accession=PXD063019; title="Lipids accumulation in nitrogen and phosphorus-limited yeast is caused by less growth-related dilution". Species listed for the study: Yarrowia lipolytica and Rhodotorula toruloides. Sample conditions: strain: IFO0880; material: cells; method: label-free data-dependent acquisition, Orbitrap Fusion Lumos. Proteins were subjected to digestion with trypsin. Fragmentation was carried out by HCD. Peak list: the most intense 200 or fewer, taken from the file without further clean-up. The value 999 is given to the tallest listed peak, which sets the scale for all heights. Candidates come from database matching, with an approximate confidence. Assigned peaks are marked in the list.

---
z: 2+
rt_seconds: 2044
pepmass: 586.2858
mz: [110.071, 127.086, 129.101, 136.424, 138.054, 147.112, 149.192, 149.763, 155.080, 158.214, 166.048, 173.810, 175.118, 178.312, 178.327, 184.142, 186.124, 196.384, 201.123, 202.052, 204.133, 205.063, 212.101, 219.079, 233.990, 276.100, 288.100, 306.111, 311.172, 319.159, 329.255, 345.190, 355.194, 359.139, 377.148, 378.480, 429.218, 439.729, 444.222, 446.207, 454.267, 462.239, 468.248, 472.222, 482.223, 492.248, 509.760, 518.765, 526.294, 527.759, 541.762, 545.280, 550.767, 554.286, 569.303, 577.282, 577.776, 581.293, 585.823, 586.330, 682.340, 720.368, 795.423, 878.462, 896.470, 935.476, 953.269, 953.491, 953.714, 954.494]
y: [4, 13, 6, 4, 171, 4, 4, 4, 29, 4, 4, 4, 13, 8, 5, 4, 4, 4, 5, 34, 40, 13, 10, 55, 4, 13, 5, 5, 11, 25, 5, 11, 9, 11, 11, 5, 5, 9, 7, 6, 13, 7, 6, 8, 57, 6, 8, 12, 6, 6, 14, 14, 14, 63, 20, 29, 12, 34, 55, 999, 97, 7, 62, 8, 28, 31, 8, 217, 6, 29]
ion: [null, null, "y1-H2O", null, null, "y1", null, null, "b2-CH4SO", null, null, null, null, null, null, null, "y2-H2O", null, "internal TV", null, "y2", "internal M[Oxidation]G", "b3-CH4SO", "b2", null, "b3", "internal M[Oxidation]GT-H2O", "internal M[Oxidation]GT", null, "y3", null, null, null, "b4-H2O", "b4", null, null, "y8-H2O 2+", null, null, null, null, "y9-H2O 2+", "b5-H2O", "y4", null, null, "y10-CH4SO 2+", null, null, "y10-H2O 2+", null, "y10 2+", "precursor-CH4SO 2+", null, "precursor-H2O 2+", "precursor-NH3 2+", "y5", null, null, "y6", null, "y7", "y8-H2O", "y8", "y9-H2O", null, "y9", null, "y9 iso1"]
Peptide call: AM[Oxidation]GTITVYDGK
Assignment confidence: near certain, 99%
Mods: oxidation on M2
Elemental formula: C50H82N12O18S
Error: -1.7 ppm
Backbone bonds with an ion: 10 of 10
Order not fixed by the main ion series: none